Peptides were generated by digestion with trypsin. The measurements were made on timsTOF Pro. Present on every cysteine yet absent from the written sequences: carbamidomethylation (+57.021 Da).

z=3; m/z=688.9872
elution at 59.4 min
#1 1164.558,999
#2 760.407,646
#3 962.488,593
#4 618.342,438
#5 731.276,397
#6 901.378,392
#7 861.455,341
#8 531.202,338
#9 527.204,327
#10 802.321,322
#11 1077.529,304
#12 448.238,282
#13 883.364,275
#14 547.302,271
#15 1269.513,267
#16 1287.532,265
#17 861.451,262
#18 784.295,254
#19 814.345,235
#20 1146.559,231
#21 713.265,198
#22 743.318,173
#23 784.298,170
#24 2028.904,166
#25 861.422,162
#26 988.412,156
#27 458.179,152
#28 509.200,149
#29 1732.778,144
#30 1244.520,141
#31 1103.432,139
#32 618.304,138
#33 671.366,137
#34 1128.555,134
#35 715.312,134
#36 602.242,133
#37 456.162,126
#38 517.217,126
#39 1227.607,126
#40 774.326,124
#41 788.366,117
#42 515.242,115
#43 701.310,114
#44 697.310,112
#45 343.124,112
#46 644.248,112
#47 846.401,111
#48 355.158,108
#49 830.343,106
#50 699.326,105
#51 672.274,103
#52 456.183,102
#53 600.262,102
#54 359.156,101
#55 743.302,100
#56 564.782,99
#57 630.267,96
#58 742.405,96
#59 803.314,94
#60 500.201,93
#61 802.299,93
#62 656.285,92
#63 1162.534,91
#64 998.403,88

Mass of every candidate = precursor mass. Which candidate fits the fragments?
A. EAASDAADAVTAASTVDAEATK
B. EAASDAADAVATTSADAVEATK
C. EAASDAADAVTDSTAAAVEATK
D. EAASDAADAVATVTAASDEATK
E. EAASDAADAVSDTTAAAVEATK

E
Ion matches (b and y): 6 for A, 8 for B, 10 for C, 6 for D and 13 for E.

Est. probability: 99%
Interpreted peaks:
1164.558: y12
760.407: y8
962.488: y10
618.342: y6
731.276: b8
901.378: b10
861.455: y9
527.204: b6-H2O
802.321: b9
1077.529: y11
448.238: y4
883.364: b10-H2O
547.302: y5
1287.532: b14-H2O
1146.559: y12-H2O
713.265: b8-H2O
784.298: b9-H2O
988.412: b11
1103.432: b12
671.366: y7-H2O
456.162: b5-H2O
359.156: b4
742.405: y8-H2O